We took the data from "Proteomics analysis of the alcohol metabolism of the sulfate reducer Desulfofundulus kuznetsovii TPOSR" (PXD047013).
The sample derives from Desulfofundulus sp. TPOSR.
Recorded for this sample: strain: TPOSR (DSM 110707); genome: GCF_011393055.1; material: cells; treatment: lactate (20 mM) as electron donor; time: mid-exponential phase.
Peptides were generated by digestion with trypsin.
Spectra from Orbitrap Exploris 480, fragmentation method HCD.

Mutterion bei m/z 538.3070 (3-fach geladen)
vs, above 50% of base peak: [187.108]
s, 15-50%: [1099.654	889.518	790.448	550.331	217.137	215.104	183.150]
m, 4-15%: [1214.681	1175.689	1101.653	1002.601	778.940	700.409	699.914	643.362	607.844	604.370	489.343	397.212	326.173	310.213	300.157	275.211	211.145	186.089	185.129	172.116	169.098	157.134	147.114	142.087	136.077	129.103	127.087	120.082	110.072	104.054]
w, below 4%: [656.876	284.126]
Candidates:
1. DVLADPIVWDTLKK, 99%
Mods: none; Precursor mass error: +7.4 ppm; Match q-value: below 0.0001; Source protein: endopeptidase La (SAMN02745219_03050, A0A1M6L4L8); Residues: 380-393; Order not shown by the fragments: D1-V2, T11-L12
Identified fragments: a2 187.108, y9++ 550.331, y6 790.448, y7 889.518, b2 215.104, y9 1099.654, internal PI-CO 183.150, y1-H2O 129.103, internal PI 211.145, internal LA 185.129, internal LA-CO 157.134, y10++ 607.844, internal LAD 300.157, y5 604.370, internal DPI 326.173, y11++ 643.362, y1 147.114, y4 489.343, y10 1214.681, internal LADP 397.212, y8 1002.601, y2 275.211, internal PIV 310.213, internal ADP 284.126